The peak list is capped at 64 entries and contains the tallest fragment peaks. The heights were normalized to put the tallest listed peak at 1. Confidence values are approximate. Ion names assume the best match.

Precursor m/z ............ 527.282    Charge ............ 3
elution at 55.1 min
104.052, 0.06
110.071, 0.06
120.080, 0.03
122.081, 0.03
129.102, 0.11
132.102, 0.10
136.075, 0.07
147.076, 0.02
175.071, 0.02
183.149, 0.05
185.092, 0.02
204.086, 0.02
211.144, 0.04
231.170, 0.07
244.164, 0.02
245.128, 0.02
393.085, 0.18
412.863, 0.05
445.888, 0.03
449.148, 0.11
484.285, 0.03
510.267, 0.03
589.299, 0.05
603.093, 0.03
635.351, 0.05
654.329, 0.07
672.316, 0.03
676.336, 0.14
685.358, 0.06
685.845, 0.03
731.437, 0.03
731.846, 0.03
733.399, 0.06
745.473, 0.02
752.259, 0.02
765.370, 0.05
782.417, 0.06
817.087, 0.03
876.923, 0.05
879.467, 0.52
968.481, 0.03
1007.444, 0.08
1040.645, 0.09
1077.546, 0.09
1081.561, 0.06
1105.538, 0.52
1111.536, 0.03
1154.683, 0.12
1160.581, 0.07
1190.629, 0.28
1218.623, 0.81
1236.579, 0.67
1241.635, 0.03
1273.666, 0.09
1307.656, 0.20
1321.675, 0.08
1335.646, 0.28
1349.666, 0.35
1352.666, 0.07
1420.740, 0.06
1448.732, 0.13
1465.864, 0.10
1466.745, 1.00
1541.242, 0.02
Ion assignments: imm(M) 104.052 | imm(H) 110.071 | y1 132.102 | imm(Y) 136.075 | a2 183.149 | b2 211.144 | y2 231.170 | b5 589.299 | y6 765.370 | b9 1081.561 | a10 1190.629 | b10 1218.623 | y10 1241.635 | a11 1321.675 | b11 1349.666 | y11-17 1352.666 | a12 1420.740 | b12 1448.732 | y12 1466.745
Call: LPQSYLIHEHMVI, probability 99%
Molecular formula: C73H114N18O19S
Theoretical neutral mass: 1578.8228 Da
Matched intensity: 44%
Backbone bonds with an ion: 9 of 12
From protein: Integral membrane protein 2B (ITM2B, Q3T0P7)
Protein positions: 193-205
Neutral mass: 1578.824 Da

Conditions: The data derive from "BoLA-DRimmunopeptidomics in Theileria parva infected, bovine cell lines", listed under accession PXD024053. Sample species: Bos taurus. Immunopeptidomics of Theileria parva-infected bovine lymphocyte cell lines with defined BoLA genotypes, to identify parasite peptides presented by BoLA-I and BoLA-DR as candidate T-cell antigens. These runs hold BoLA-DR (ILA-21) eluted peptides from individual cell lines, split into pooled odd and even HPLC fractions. Keep in mind that nobody digested this sample with a protease before measuring it.